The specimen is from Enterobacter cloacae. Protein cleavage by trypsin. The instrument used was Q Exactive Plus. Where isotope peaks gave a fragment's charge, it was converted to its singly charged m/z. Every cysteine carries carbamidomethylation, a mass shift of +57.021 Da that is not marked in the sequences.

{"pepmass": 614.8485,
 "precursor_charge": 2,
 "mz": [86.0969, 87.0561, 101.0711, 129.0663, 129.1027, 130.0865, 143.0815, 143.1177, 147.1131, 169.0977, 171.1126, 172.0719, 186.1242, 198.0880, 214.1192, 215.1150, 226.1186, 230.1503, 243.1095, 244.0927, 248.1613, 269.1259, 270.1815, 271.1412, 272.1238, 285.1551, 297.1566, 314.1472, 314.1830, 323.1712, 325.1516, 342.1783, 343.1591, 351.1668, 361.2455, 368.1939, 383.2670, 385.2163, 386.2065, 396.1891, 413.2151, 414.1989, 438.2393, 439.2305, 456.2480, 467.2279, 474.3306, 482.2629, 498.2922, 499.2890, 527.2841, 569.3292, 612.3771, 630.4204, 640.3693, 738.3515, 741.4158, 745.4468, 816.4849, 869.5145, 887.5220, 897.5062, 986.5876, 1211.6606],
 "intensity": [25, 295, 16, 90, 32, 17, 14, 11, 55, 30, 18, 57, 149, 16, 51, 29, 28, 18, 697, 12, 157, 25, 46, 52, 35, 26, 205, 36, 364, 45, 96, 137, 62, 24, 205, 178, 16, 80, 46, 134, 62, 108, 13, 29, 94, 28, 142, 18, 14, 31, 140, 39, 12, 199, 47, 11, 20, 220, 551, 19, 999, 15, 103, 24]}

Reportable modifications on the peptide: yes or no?
No reportable modification.

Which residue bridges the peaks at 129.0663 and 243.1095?
Gap 114.0432: asparagine (N), residue mass 114.0429.

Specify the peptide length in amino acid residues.
It has 13 residues.

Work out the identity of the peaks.
147.1131: y(1) +K
248.1613: y(2) +T
361.2455: y(3) +I
474.3306: y(4) +I
630.4204: y(6) +GV
745.4468: y(7) +D
816.4849: y(8) +A
887.5220: y(9) +A
986.5876: y(10) +V
129.0663: b(2) +AG
243.1095: b(3) +N
342.1783: b(4) +V
413.2151: b(5) +A
129.1027: y(1)-H2O
130.0865: y(1)-NH3
230.1503: y(2)-H2O
869.5145: y(9)-H2O
325.1516: b(4)-NH3
396.1891: b(5)-NH3
467.2279: b(6)-NH3
101.0711: a(2)
215.1150: a(3)
314.1830: a(4)
143.0815: internal AA
143.1177: internal VA-CO
171.1126: internal VA
172.0719: internal GN
186.1242: internal NV-CO
214.1192: internal NV
244.0927: internal ADG
270.1815: internal GVI
271.1412: internal GNV
272.1238: internal DGV
285.1551: internal NVA
383.2670: internal GVII
86.0969: imm(L/I)
87.0561: imm(N)

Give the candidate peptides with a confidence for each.
AGNVAADGVIITK - 99%

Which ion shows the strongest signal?
Peak at m/z 887.5220, assigned y(9): the last 9 residues (AADGVIITK), charge 1+.

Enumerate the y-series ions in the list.
y1, y2, y3, y4, y6, y7, y8, y9 and y10.

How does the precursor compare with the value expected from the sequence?
Referenced to the computed m/z of 614.8484, the error is +0.1 ppm.